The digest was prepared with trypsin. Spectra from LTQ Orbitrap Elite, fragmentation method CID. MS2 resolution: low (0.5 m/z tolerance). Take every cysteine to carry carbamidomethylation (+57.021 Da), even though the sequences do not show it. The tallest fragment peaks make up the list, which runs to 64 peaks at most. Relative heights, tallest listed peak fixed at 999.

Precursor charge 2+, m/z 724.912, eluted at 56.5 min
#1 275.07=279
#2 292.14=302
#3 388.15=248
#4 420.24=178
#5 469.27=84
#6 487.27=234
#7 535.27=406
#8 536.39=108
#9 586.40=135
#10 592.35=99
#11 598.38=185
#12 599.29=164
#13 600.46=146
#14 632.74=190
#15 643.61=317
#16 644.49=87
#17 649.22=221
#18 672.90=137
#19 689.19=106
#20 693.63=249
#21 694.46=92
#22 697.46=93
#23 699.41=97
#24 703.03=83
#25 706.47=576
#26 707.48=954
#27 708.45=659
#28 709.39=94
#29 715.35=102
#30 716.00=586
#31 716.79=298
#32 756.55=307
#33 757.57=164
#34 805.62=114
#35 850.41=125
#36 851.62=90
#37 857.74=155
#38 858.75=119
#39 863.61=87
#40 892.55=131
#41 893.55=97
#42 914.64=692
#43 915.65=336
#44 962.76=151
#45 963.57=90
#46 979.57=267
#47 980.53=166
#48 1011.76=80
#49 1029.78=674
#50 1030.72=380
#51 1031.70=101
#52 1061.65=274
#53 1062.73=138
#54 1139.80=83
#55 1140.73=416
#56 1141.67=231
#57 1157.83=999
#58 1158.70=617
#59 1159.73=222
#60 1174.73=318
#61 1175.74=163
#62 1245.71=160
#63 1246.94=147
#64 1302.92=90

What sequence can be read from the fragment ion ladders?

A precursor at m/z 724.912 with charge 2+ means a neutral mass of 1447.809 Da.

y series, C-terminal residue first, counted from water plus a proton (19.018):
y ion 388.15: +369.13 = a gap (residues unknown)
y ion 487.27: +99.12 = V
y ion 586.40: +99.13 = V
y ion 699.41: +113.01 = L/I
y ion 756.55: +57.14 = G
y ion 857.74: +101.19 = T
y ion 914.64: +56.90 = G
y ion 1029.78: +115.14 = D
y ion 1157.83: +128.05 = K/Q
Last y ion to whole peptide (MH+): 290.99 = a gap that fits C(+57.02) + M, or K/Q + Y (order open)

b-ion series, N-terminus onward, starting at 1.007 (a proton):
b2 292.14: +291.13 = a gap that fits C(+57.02) + M, or K/Q + Y (order open)
b3 420.24: +128.10 = K/Q
b4 535.27: +115.03 = D
b5 592.35: +57.08 = G
b6 693.63: +101.28 = T
b8 863.61: +169.98 = a gap that fits A + V, or G + L/I (order open)
b10 1061.65: +198.04 = a gap that fits P + T, or V + V (order open)
b11 1174.73: +113.08 = L/I
b12 1245.71: +70.98 = A
b13 1302.92: +57.21 = G
Remainder from the last b ion to MH+ minus water: 127.89 = K/Q

Together the steps give <gap 291.13>(K/Q)DGTGLVVLAG(K/Q), with each open stretch written as its mass. L = Leu or Ile.

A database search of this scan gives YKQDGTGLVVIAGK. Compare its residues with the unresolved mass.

YK accounts for the 291.13 gap (calc. 291.158).
Total: 1447.803 Da calculated, 1447.809 Da from the precursor.

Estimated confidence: 0.99
Fragment annotation: 388.15 y4; 487.27 y5; 586.40 y6; 699.41 y7; 756.55 y8; 857.74 y9; 914.64 y10; 1029.78 y11; 1157.83 y12; 643.61 y13(2+); 292.14 b2; 420.24 b3; 535.27 b4; 592.35 b5; 693.63 b6; 863.61 b8; 1061.65 b10; 1174.73 b11; 1245.71 b12; 1302.92 b13; 275.07 y3 or b2-NH3; 716.00 parent-H2O(2+); 536.39 b4+i; 694.46 b6+i; 757.57 y8+i; 915.65 y10+i; 1030.72 y11+i; 1062.73 b10+i; 1158.70 y12+i; 1175.74 b11+i